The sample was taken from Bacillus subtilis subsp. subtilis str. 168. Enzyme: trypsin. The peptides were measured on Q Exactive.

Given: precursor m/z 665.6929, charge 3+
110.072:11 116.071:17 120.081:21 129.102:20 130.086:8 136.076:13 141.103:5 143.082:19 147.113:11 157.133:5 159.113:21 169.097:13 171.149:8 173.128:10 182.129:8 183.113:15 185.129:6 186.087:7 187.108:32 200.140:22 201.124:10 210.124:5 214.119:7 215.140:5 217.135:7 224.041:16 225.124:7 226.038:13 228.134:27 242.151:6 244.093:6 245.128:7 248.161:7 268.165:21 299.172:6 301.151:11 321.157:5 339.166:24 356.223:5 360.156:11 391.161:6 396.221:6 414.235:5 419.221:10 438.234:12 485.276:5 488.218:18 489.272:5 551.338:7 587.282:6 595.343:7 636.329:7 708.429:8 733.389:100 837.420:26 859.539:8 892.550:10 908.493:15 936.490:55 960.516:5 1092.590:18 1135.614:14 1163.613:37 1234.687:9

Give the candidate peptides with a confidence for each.
#1 [Gln->pyro-Glu]-QSGQSRPLVVGAVPFDQVK (confidence 0.99)

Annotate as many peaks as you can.
733.39 y6, 936.49 b9, 1163.61 b12, 228.13 int. VGA, 837.42 b8, 120.08 immonium F, 268.17 int. AVP, 129.10 y1-H2O, 1092.59 b11, 488.22 int. PFDQ, 908.49 a9, 147.11 y1, 360.16 int. PFD, 419.22 b8++, 130.09 y1-NH3, 636.33 y5, 587.28 int. PFDQV, 391.16 int. FDQ, 489.27 y4, 960.52 y9

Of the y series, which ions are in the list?
y1, y4, y5, y6 and y9.

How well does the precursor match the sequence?
Referenced to the computed m/z of 665.6935, the error is -0.8 ppm.

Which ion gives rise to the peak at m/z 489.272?
The m/z 489.272 peak is y4, meaning the last 4 residues (DQVK), charge 1+.